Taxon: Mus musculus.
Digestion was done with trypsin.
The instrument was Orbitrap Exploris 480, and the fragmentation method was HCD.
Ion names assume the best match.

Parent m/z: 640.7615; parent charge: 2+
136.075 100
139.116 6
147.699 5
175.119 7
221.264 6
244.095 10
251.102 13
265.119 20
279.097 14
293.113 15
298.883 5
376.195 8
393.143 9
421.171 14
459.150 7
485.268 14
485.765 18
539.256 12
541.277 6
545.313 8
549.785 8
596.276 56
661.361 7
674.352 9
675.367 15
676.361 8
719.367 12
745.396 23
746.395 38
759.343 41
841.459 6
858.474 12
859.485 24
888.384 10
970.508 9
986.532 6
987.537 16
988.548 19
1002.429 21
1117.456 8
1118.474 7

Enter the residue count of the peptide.
10 amino acid residues.

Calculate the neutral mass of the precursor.
A neutral mass of 1279.508 Da follows from (m/z − 1.00728) × 2.

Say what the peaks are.
y_1 (175.119); y_3 (376.195); y_4 (539.256); y_5 (596.276); y_6 (759.343); y_7 (888.384); y_8 (1002.429); y_9 (1117.456); b_2 (279.097); b_3 (393.143); a_2 (251.102); int EY-CO (265.119); int EY (293.113); Imm-Y (136.075)

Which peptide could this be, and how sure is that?
YDNEYGYSNR, probability 99%

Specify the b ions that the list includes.
b2 and b3.

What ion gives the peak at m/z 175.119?
At m/z 175.119: y_1, corresponding to the last residue (R), charge 1+.